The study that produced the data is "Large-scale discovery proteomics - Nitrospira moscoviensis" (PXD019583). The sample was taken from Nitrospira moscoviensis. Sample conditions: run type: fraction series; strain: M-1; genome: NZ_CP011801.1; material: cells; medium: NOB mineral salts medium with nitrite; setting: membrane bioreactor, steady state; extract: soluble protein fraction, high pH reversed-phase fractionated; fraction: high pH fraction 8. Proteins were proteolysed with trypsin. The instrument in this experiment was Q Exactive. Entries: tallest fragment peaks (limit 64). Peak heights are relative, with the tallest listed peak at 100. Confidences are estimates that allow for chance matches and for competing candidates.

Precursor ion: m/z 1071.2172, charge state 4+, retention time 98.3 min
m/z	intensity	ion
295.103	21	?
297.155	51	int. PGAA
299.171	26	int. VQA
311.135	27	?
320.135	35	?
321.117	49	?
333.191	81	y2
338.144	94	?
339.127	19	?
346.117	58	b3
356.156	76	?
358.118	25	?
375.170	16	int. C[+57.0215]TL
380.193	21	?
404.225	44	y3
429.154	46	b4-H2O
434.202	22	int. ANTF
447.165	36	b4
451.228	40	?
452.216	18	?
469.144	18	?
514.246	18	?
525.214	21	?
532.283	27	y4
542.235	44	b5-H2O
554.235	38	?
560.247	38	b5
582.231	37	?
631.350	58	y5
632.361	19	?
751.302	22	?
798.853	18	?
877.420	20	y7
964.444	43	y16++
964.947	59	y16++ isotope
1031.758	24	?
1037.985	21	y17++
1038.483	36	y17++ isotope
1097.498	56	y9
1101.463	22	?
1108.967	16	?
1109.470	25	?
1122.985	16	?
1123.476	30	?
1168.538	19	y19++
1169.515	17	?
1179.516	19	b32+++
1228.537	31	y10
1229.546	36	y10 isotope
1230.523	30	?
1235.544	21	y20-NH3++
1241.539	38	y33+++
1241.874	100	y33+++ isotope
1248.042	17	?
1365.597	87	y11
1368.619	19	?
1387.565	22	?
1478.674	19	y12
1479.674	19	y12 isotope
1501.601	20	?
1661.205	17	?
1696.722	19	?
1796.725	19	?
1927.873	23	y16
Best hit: ANC[+57.0215]TLPGAATGC[+57.0215]STANTFENFFPTNHIHMGYMDVQAWK and a sodium ion in place of a proton (+21.982 Da), position not fixed by the fragments
Probability: 0.40